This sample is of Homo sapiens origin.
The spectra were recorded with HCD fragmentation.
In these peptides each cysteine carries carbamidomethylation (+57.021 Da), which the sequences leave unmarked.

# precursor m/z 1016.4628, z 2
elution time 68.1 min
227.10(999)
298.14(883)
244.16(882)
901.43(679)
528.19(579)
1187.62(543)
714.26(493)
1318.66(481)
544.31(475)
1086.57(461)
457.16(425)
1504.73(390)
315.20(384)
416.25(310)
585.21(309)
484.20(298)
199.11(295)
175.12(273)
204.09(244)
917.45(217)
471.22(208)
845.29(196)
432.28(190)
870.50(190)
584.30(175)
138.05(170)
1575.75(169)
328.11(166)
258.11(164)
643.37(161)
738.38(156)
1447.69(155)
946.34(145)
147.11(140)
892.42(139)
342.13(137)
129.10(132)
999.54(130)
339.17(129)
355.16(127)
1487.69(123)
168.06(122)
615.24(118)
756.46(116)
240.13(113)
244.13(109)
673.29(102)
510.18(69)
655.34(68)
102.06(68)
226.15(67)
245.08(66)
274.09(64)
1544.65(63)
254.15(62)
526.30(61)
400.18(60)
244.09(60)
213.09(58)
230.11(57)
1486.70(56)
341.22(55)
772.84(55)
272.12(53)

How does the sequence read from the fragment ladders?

In neutral form, the 2+ precursor at m/z 1016.4628 has a mass of 2030.911 Da.

y ions in order from the C-terminus, measured from water plus a proton (19.018):
y1 147.11: +128.09 = K
y2 244.16: +97.05 = P
y3 315.20: +71.04 = A
y4 416.25: +101.05 = T
y5 544.31: +128.06 = Q
y6 643.37: +99.06 = V
y7 756.46: +113.09 = L/I
y8 870.50: +114.04 = N
y9 999.54: +129.04 = E
y10 1086.57: +87.03 = S
y11 1187.62: +101.05 = T
y12 1318.66: +131.04 = M
y13 1447.69: +129.03 = E
y14 1504.73: +57.04 = G
Delta (MH+ - last y): 527.19 = a gap, left open

The b-ion series, read from the N-terminus, with a start of 1.007 (one proton):
b(n) 328.11: +327.10 = a gap, left open
b(n) 457.16: +129.05 = E
b(n) 528.19: +71.03 = A
b(n) 585.21: +57.02 = G
b(n) 714.26: +129.05 = E
b(n) 946.34: +232.08 = a mass that would fit M + T

Together the steps give (327.10 Da)EAGEMTSENLVQTAPK, with each open stretch written as its mass. Mass does not tell L from I, so L stands for either.

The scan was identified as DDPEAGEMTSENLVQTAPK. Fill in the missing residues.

Gap 327.10 -> DDP (327.107)
Calculated mass 2030.910 Da; observed 2030.911 Da.

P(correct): 0.99
What each peak is: 147.11 is y1; 244.16 is y2; 315.20 is y3; 416.25 is y4; 544.31 is y5; 643.37 is y6; 756.46 is y7; 870.50 is y8; 999.54 is y9; 1086.57 is y10; 1187.62 is y11; 1318.66 is y12; 1447.69 is y13; 1504.73 is y14; 901.43 is y17++; 328.11 is b3; 457.16 is b4; 528.19 is b5; 585.21 is b6; 714.26 is b7; 946.34 is b9; 129.10 is y1-H2O; 226.15 is y2-H2O; 526.30 is y5-H2O; 1486.70 is y14-H2O; 1487.69 is y14-NH3; 892.42 is y17-H2O++; 510.18 is b5-H2O; 199.11 is int(PE-CO); 213.09 is int(DP); 227.10 is int(PE); 230.11 is int(QT); 244.09 is int(EN); 258.11 is int(EAG); 298.14 is int(PEA); 341.22 is int(LVQ); 342.13 is int(DPE); 355.16 is int(PEAG); 484.20 is int(PEAGE); 615.24 is int(PEAGEM); 102.06 is imm(E)